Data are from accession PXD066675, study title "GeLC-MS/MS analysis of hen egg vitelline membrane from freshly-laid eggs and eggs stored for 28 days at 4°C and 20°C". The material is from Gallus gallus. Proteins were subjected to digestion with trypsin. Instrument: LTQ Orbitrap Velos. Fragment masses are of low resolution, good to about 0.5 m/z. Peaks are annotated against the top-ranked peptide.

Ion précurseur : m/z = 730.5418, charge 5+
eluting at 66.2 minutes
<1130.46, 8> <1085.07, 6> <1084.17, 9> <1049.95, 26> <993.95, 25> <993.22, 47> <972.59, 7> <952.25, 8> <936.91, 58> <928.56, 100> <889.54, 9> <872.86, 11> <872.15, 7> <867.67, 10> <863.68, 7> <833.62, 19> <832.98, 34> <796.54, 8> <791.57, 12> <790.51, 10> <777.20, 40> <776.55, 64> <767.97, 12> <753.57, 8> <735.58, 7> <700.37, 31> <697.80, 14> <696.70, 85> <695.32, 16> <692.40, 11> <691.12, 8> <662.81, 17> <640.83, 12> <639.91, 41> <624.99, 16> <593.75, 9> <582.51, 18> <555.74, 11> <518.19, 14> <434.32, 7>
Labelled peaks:
735.58  y6
582.51  y10++
639.91  y11++ +D
696.70  y12++ +L
776.55  y13++ +C(cam)
832.98  y14++ +L
889.54  y15++ +L
796.54  b7
434.32  b8++ +A
790.51  b14++
872.15  b15++ +Y
624.99  b16+++ +E
993.22  b17++ +L
1049.95  b18++ +L
700.37  b18+++
753.57  b19+++ +C(cam)
Proposed sequence: HTTVNENAPDQKDEYELLC(cam)LDGSRQPVDNYK
Chance of being right: 90%
Molecular formula: C154H238N44O57S
Calculated monoisotopic mass: 3647.6798 Da
Precursor error: -2.0 ppm
Intensity explained: 49%
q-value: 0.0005
Observed mass: 3647.673 Da
Stretches of unproven order: H1-N7, P9-E14, G22-Q25, P26-K31